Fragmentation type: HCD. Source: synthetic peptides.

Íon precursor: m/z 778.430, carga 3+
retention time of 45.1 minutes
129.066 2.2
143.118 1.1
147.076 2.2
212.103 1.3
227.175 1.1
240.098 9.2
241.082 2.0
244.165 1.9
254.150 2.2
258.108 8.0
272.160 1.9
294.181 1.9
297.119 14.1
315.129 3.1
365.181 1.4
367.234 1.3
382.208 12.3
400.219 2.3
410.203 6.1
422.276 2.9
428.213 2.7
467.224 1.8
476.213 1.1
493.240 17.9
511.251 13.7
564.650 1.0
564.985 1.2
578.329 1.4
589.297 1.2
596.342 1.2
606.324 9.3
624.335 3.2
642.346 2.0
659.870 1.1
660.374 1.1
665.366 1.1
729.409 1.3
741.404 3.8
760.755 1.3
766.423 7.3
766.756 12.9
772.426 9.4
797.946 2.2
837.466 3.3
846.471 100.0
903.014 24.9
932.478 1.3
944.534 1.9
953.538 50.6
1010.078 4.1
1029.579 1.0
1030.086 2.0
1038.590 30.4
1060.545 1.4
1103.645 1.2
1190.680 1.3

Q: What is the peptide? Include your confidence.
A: EQGLTLPLYQSPVKELDKFK [99%]

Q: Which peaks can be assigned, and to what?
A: b_2-18 (240.098), b_2-17 (241.082), GLT-18 internal (254.150), b_2 (258.108), GLT internal (272.160), y_2 (294.181), b_3-18 (297.119), b_3 (315.129), a_4 (400.219), b_4-18 (410.203), y_3 (422.276), b_4 (428.213), YQSP internal (476.213), b_5-18 (511.251), PLYQS internal (589.297), b_6-18 (624.335), b_6 (642.346), y_11(2+) (659.870), y_11(2+) isotope (660.374), y_12(2+) (741.404), parent-18(3+) (772.426), y_13(2+) (797.946), y_14-18(2+) (837.466), y_14(2+) (846.471), y_15(2+) (903.014), y_16-18(2+) (944.534), y_16(2+) (953.538), y_17(2+) (1010.078), y_18-18(2+) (1029.579), y_18-17(2+) (1030.086), y_18(2+) (1038.590), y_9 (1103.645), y_10 (1190.680)

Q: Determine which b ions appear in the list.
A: b2, b3, b4 and b6.

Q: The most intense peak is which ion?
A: m/z 846.471: y_14(2+), the last 14 residues (PLYQSPVKELDKFK), charge 2+.

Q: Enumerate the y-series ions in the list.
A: y2, y3, y9, y10, y11, y12, y13, y14, y15, y16, y17 and y18.